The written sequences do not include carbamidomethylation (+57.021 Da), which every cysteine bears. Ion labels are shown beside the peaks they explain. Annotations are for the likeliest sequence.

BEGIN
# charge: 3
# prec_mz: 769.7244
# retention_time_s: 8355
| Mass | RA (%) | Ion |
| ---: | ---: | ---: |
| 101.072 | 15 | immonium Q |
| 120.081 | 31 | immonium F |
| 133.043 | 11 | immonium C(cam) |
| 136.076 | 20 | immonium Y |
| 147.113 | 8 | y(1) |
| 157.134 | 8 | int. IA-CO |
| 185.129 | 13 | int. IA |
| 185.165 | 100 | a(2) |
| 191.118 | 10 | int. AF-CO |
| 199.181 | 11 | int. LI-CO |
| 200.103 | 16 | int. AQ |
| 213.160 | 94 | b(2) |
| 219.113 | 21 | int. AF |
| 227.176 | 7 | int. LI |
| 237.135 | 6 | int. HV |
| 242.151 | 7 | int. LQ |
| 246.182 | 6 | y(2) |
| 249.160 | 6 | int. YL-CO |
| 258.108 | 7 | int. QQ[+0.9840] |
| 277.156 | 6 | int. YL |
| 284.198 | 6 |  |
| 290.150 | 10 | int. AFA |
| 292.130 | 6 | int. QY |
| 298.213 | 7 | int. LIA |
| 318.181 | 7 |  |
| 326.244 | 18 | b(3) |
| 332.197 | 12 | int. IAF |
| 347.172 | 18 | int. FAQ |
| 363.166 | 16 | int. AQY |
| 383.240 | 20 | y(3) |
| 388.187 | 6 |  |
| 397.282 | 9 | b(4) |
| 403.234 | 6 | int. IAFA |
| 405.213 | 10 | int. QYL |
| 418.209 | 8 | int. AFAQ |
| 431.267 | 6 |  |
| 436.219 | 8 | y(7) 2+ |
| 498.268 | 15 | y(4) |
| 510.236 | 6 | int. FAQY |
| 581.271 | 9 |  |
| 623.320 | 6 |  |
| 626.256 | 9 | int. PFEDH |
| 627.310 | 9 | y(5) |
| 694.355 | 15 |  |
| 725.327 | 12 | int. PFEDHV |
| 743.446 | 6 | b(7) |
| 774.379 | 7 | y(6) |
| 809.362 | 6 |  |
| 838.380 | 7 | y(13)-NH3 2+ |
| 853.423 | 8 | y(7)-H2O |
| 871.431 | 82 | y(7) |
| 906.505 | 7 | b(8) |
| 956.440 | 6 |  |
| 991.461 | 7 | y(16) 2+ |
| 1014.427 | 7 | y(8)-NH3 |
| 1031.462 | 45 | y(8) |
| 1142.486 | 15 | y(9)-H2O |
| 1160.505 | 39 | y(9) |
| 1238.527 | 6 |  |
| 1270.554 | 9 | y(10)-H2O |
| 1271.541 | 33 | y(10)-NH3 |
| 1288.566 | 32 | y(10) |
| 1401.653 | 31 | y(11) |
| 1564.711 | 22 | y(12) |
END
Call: VLIAFAQYLQQ[+0.9840]CPFEDHVK [secure]
Molecular formula: C107H159N25O30S; Theoretical neutral mass: 2306.1405 Da; Cleavages seen: 15 of 18; Protein: Albumin (ALB, P02768); Position in protein: 47-65; Measured neutral mass: 2306.151 Da; Order not shown by the fragments: V1-L2, F5-Q7

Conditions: Sample organism: Homo sapiens. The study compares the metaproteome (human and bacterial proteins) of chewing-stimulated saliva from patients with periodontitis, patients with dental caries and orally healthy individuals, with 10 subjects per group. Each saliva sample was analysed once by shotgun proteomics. MS2 fragmentation method: HCD.